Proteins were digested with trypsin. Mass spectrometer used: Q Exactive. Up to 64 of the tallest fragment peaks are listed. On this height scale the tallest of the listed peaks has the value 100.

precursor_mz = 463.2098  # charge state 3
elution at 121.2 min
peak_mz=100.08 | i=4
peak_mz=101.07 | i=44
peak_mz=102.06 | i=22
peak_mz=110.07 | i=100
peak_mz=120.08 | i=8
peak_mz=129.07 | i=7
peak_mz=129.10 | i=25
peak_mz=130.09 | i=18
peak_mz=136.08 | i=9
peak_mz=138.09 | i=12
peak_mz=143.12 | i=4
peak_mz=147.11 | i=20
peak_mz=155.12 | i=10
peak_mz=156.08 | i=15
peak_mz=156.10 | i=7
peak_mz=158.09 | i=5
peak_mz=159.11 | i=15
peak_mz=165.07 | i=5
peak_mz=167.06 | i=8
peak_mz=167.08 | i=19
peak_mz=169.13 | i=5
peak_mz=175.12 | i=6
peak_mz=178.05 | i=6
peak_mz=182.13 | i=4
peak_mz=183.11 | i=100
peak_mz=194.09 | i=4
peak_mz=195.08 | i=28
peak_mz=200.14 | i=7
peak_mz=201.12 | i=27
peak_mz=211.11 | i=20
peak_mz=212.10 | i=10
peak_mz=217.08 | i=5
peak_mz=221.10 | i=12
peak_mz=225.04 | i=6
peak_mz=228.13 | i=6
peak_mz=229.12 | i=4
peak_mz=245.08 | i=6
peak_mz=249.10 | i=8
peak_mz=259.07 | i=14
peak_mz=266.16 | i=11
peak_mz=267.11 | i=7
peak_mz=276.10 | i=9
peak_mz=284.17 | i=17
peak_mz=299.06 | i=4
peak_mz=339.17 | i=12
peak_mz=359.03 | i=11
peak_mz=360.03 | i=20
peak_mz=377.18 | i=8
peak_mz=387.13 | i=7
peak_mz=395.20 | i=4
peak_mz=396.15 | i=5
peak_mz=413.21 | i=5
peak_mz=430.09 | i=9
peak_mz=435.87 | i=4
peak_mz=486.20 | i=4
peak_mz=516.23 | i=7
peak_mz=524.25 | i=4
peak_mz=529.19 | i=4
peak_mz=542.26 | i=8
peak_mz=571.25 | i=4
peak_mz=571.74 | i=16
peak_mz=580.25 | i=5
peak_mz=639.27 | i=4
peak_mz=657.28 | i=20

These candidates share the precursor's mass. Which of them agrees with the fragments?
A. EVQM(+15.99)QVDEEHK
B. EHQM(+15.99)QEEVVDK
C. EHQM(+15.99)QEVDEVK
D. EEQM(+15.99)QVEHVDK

A, sequence EVQM(+15.99)QVDEEHK.

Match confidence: 0.99
Labelled peaks:
  101.07 immonium Q
  102.06 a1
  110.07 immonium H
  129.10 y1-H2O
  130.09 y1-NH3
  147.11 y1
  201.12 a2
  211.11 b2-H2O
  229.12 b2
  266.16 y2-H2O
  284.17 y2
  339.17 b3-H2O
  395.20 y3-H2O
  396.15 int(EEH)
  413.21 y3
  486.20 b4-H2O
  516.23 y8(2+)
  524.25 y4-H2O
  542.26 y4
  571.25 y9-H2O(2+)
  571.74 y9-NH3(2+)
  580.25 y9(2+)
  639.27 y5-H2O
  657.28 y5